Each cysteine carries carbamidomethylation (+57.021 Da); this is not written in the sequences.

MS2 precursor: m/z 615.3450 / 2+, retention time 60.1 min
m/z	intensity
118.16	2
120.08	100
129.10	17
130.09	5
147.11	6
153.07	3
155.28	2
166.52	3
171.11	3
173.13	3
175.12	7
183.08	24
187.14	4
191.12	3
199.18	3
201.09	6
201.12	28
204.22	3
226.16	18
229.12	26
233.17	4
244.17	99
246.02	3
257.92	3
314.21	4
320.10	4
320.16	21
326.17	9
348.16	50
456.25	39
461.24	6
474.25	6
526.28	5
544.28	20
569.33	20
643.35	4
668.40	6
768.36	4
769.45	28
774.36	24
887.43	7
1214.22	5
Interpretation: [Acetyl]-SAFLTVLPDPK, 0.99
Elemental formula: C58H92N12O17
Calculated mass: 1228.6703 Da
Mass error: +4.1 ppm
Matched intensity: 80%
Bond coverage: 8 of 10
Organism: Homo sapiens
Neutral mass: 1228.675 Da
Residues the ladder does not order: S1-A2, P8-D9
Fragment assignments:
* 120.08 = immonium F
* 129.10 = y1-H2O
* 130.09 = y1-NH3
* 147.11 = y1
* 173.13 = int(TV-CO)
* 183.08 = b2-H2O
* 201.09 = b2
* 201.12 = int(TV)
* 226.16 = y2-H2O
* 244.17 = y2
* 314.21 = int(LTV)
* 320.16 = a3
* 326.17 = int(LPD)
* 348.16 = b3
* 456.25 = y4
* 461.24 = b4
* 544.28 = b5-H2O
* 569.33 = y5
* 643.35 = b6-H2O
* 668.40 = y6
* 769.45 = y7

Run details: Derived from Homo sapiens. The digest was prepared with trypsin. Ion dissociation was performed by HCD.